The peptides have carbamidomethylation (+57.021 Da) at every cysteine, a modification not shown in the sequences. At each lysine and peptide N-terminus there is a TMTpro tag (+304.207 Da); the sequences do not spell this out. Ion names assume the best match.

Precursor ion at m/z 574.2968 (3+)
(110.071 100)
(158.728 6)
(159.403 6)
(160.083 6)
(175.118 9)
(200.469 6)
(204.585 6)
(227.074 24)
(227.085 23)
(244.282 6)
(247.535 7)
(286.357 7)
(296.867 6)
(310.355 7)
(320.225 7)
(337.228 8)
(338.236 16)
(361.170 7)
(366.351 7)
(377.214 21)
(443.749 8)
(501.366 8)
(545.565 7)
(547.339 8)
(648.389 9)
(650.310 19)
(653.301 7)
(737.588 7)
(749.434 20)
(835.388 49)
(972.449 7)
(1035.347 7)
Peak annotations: 175.118 y1; 377.214 y3; 650.310 y6; 835.388 y8; 972.449 y9; 547.339 b2; 648.389 b3; 749.434 b4; 443.749 b5^2+; 110.071 immonium H
Best hit: LETTHGQTGDTTR (99%)
Mods: only the fixed ones
Calculated mass: 1719.8712 Da
Precursor error: -1.5 ppm
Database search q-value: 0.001
Protein: Filaggrin-2 (FLG2, Q5D862)
Location: 2294-2306
Organism: Homo sapiens
Precursor neutral mass: 1719.869 Da

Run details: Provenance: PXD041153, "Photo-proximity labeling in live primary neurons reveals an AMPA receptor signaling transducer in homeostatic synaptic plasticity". The sample was prepared from Rattus norvegicus. Photo-proximity labeling with antibody-conjugated flavin photocatalysts was used in live primary rat neurons to biotinylate and recover proteins near the GluA1 subunit of AMPA receptors. Enriched proteins were quantified by TMT multiplexed proteomics to find interactors, leading to a calcium sensor involved in homeostatic plasticity. Sample conditions: material: primary neurons. Protease for the digest: trypsin. Acquisition instrument: Orbitrap Exploris 480. Peaks come from MaxQuant's processed lists, in which most multiply charged fragments are given as 1+.